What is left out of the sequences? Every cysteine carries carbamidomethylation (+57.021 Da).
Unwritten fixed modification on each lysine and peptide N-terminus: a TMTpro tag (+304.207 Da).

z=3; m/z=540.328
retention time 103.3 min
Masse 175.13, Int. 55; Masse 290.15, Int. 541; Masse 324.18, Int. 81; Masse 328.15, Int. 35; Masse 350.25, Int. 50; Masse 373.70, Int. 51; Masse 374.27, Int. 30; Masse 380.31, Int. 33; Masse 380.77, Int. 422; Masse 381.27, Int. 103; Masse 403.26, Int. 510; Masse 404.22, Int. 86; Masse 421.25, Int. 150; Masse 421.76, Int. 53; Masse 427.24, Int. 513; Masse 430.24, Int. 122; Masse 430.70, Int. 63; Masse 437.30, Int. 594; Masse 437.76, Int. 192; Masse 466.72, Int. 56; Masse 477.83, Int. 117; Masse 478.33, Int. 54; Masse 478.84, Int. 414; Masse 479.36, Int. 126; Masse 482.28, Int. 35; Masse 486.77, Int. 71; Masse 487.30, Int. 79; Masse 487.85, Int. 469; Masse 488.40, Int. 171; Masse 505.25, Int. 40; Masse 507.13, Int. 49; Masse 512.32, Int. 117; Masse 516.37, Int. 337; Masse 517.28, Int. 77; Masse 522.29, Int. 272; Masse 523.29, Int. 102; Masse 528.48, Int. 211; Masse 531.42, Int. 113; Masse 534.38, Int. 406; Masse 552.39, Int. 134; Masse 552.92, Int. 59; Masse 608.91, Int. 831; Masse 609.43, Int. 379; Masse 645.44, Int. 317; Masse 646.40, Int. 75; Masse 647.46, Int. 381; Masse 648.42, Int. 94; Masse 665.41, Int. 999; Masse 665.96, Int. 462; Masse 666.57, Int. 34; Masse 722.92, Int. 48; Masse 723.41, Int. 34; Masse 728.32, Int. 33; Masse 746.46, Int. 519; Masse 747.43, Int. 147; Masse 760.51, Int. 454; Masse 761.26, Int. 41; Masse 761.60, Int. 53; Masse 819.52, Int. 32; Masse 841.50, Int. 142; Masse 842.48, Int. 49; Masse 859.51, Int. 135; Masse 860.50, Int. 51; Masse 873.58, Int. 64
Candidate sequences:
1. ASALLLTELLDR, probability 0.99
Calculated mass: 1617.9626 Da; Protein: D-alanyl-D-alanine carboxypeptidase (KY5_4447, A0A291QDD7)
Peak assignments:
Masse 175.13, Int. 55 <y1>; Masse 290.15, Int. 541 <y2>; Masse 324.18, Int. 81 <?>; Masse 328.15, Int. 35 <?>; Masse 350.25, Int. 50 <?>; Masse 373.70, Int. 51 <y6++>; Masse 374.27, Int. 30 <?>; Masse 380.31, Int. 33 <?>; Masse 380.77, Int. 422 <?>; Masse 381.27, Int. 103 <?>; Masse 403.26, Int. 510 <y3>; Masse 404.22, Int. 86 <y3 13C>; Masse 421.25, Int. 150 <y7-H2O++>; Masse 421.76, Int. 53 <?>; Masse 427.24, Int. 513 <?>; Masse 430.24, Int. 122 <y7++>; Masse 430.70, Int. 63 <?>; Masse 437.30, Int. 594 <b6++>; Masse 437.76, Int. 192 <?>; Masse 466.72, Int. 56 <?>; Masse 477.83, Int. 117 <y8-H2O++>; Masse 478.33, Int. 54 <?>; Masse 478.84, Int. 414 <b7-H2O++>; Masse 479.36, Int. 126 <?>; Masse 482.28, Int. 35 <?>; Masse 486.77, Int. 71 <y8++>; Masse 487.30, Int. 79 <?>; Masse 487.85, Int. 469 <b7++>; Masse 488.40, Int. 171 <?>; Masse 505.25, Int. 40 <?>; Masse 507.13, Int. 49 <?>; Masse 512.32, Int. 117 <?>; Masse 516.37, Int. 337 <y4>; Masse 517.28, Int. 77 <y4 13C>; Masse 522.29, Int. 272 <?>; Masse 523.29, Int. 102 <?>; Masse 528.48, Int. 211 <?>; Masse 531.42, Int. 113 <?>; Masse 534.38, Int. 406 <b3>; Masse 552.39, Int. 134 <b8++>; Masse 552.92, Int. 59 <?>; Masse 608.91, Int. 831 <b9++>; Masse 609.43, Int. 379 <?>; Masse 645.44, Int. 317 <y5>; Masse 646.40, Int. 75 <y5 13C>; Masse 647.46, Int. 381 <b4>; Masse 648.42, Int. 94 <b4 13C>; Masse 665.41, Int. 999 <b10++>; Masse 665.96, Int. 462 <?>; Masse 666.57, Int. 34 <?>; Masse 722.92, Int. 48 <?>; Masse 723.41, Int. 34 <?>; Masse 728.32, Int. 33 <?>; Masse 746.46, Int. 519 <y6>; Masse 747.43, Int. 147 <y6 13C>; Masse 760.51, Int. 454 <b5>; Masse 761.26, Int. 41 <?>; Masse 761.60, Int. 53 <?>; Masse 819.52, Int. 32 <?>; Masse 841.50, Int. 142 <y7-H2O>; Masse 842.48, Int. 49 <?>; Masse 859.51, Int. 135 <y7>; Masse 860.50, Int. 51 <y7 13C>; Masse 873.58, Int. 64 <b6>

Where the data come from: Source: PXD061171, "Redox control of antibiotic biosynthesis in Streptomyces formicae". The sample material stems from Streptomyces formicae. Sample details: material: whole-cell biomass; medium: SFM agar; time: 5 days growth. Peptides were generated by digestion with trypsin. Setup: Orbitrap Eclipse, CID. Fragment m/z values are accurate only to about 0.5.